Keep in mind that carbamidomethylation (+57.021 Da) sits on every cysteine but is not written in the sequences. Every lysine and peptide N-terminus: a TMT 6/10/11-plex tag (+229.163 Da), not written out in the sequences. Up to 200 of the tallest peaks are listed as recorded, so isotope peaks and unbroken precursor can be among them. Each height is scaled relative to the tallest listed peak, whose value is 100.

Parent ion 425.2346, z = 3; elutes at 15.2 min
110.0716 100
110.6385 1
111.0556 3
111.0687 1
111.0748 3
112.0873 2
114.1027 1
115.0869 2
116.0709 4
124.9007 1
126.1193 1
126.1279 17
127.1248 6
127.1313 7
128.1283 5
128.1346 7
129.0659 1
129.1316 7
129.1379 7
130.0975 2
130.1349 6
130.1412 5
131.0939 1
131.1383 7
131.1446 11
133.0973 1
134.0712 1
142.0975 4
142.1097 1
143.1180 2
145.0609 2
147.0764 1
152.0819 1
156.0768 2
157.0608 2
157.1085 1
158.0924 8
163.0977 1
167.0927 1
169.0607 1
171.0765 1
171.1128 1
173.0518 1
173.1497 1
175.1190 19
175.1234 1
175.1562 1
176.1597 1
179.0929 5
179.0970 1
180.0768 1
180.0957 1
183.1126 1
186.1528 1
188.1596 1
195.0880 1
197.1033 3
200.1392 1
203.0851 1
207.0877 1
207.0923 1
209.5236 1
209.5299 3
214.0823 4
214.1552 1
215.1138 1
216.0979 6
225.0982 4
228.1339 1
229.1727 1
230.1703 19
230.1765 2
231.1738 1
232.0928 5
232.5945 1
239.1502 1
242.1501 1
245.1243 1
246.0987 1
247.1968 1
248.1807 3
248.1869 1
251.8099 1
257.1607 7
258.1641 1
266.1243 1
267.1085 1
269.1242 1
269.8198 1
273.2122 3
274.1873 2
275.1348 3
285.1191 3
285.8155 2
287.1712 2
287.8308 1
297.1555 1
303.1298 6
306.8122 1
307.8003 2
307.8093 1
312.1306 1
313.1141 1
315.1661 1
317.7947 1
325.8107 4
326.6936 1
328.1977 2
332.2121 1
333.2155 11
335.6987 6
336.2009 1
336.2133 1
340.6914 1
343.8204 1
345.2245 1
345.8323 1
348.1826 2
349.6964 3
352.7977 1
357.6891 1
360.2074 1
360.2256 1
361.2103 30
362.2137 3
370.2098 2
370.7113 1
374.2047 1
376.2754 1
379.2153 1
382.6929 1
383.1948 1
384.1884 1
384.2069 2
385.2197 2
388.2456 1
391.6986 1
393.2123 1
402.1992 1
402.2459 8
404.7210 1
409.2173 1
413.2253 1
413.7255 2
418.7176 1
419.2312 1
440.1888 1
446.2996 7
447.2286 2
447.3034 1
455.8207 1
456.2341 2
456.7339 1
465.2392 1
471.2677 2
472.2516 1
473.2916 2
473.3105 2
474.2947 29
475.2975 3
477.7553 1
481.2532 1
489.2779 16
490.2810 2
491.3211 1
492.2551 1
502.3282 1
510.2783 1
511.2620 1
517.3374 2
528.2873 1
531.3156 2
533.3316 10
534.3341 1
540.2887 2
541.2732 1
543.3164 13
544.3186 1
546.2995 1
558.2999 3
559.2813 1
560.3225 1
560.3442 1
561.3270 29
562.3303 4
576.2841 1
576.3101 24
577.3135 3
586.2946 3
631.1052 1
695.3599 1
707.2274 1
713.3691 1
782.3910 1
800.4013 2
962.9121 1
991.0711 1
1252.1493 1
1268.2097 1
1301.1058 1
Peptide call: MLSHSSGAVR (99%)
Mods: only the fixed ones; Formula: C50[13C]4H93N16[15N]O16S; Explained intensity: 77%; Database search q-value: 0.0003; Organism: Homo sapiens; Order not fixed by the main ion series: none
Peak annotations: [(110.0716, "imm. H"), (112.0873, "imm. R-NH3"), (126.1193, "tag reporter"), (126.1279, "tag reporter"), (127.1248, "tag reporter"), (127.1313, "tag reporter"), (128.1283, "tag reporter"), (128.1346, "tag reporter"), (129.0659, "int. GA"), (129.1316, "tag reporter"), (129.1379, "tag reporter"), (130.1349, "tag reporter"), (130.1412, "tag reporter"), (131.1383, "tag reporter"), (131.1446, "tag reporter"), (143.1180, "int. AV-CO"), (145.0609, "int. SG"), (157.1085, "y1-H2O"), (158.0924, "y1-NH3"), (171.1128, "int. AV"), (175.1190, "y1"), (197.1033, "int. SH-CO"), (207.0877, "int. SH-H2O"), (214.0823, "int. SSG-H2O"), (216.0979, "int. SGA"), (225.0982, "int. SH"), (228.1339, "int. GAV"), (230.1703, "cleaved tag"), (231.1738, "cleaved tag isotope"), (232.0928, "int. SSG"), (257.1607, "y2-NH3"), (258.1641, "y2-NH3 isotope"), (274.1873, "y2"), (303.1298, "int. SSGA"), (312.1306, "int. SHS"), (315.1661, "int. SGAV"), (328.1977, "y3-NH3"), (333.2155, "a1"), (340.6914, "b4-H2O++"), (345.2245, "y3"), (348.1826, "y7-H2O++"), (349.6964, "b4++"), (361.2103, "b1"), (362.2137, "b1 isotope"), (384.2069, "b5-H2O++"), (385.2197, "y4-NH3"), (391.6986, "y8-H2O++"), (393.2123, "b5++"), (402.2459, "y4"), (419.2312, "p-H2O+++"), (446.2996, "a2"), (447.3034, "a2 isotope"), (456.2341, "b7-H2O++"), (456.7339, "b7-H2O++ isotope"), (465.2392, "b7++"), (471.2677, "y5-H2O"), (472.2516, "y5-NH3"), (474.2947, "b2"), (475.2975, "b2 isotope"), (489.2779, "y5"), (490.2810, "y5 isotope"), (533.3316, "a3"), (534.3341, "a3 isotope"), (543.3164, "b3-H2O"), (544.3186, "b3-H2O isotope"), (558.2999, "y6-H2O"), (559.2813, "y6-NH3"), (561.3270, "b3"), (562.3303, "b3 isotope"), (576.3101, "y6"), (577.3135, "y6 isotope"), (695.3599, "y7-H2O"), (713.3691, "y7"), (782.3910, "y8-H2O"), (800.4013, "y8")]

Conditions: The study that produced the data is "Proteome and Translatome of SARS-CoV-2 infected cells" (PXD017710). Sample: Homo sapiens. The sample: run type: fraction series; material: cells; fraction: 8. Proteins were proteolysed with trypsin. Measured on Q Exactive HF (HCD).